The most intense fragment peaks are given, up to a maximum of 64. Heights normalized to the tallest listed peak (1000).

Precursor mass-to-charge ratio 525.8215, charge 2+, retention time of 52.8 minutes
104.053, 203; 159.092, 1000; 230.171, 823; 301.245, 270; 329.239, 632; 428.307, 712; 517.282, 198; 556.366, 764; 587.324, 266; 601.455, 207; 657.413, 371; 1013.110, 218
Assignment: [+229.1629]-VVQTVLY [95%]
Modifications: a TMT 6/10/11-plex tag on the N-terminus
Elemental formula: C47[13C]4H84N9[15N]O13
Monoisotopic mass: 1049.6324 Da
Matched intensity: 63%
Bond coverage: 4 of 6
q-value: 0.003
From protein: Long-chain-fatty-acid--CoA ligase 5 isoform X1 (acsl5, A0AC58GVC4)
Location: 314-320
Cleavage: one end was not made by the enzyme
Fragment assignments: tag ion at 230.171; a1 at 301.245; b1 at 329.239; b2 at 428.307; b3 at 556.366; b4 at 657.413

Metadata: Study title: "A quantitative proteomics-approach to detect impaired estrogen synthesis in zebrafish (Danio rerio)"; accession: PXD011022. The origin of the sample is Danio rerio. Conditions of this sample: material: liver; time: 21 days exposure. The digestion used trypsin. MS used: Q Exactive.